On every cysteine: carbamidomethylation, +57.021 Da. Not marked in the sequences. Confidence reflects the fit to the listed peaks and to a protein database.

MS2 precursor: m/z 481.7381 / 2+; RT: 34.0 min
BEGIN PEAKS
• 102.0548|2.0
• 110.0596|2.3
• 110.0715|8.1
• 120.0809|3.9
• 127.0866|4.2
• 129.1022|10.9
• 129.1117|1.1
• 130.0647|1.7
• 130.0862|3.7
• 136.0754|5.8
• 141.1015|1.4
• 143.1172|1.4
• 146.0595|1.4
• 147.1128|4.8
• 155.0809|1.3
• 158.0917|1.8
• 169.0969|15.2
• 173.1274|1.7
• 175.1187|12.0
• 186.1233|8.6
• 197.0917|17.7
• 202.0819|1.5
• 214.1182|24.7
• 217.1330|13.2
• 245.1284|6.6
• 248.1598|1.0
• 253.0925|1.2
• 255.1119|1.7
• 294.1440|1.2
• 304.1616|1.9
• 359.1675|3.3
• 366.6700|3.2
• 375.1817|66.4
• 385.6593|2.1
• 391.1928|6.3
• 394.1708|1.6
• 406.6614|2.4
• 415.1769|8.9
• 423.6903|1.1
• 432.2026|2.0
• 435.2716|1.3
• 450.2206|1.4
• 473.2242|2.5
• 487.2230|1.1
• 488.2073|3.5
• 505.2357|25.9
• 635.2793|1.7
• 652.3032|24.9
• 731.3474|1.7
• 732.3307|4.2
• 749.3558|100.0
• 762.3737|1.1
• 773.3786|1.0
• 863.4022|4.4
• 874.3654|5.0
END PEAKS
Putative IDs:
1. VNPFNSER | 99%
PTMs: none
Bonds covered: 7 of 7
Residues the ladder does not order: none
Ion assignments: imm. E = 102.0548, imm. F = 120.0809, imm. R = 129.1117, y1-NH3 = 158.0917, y1 = 175.1187, a2 = 186.1233, b2-NH3 = 197.0917, int(NS) = 202.0819, b2 = 214.1182, int(PF-CO) = 217.1330, int(PF) = 245.1284, b3-NH3 = 294.1440, y2 = 304.1616, int(NPF) = 359.1675, y6-NH3^2+ = 366.6700, y6^2+ = 375.1817, y3 = 391.1928, y7-NH3^2+ = 423.6903, y7^2+ = 432.2026, precursor-NH3^2+ = 473.2242, y4-H2O = 487.2230, y4-NH3 = 488.2073, y4 = 505.2357, y5-NH3 = 635.2793, y5 = 652.3032, y6-H2O = 731.3474, y6-NH3 = 732.3307, y6 = 749.3558, y7 = 863.4022

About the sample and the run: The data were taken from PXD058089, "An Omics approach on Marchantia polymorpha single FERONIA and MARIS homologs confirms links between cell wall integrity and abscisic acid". Taxon: Marchantia polymorpha. The proteins underwent trypsin digestion. Measured on Q Exactive Plus (HCD).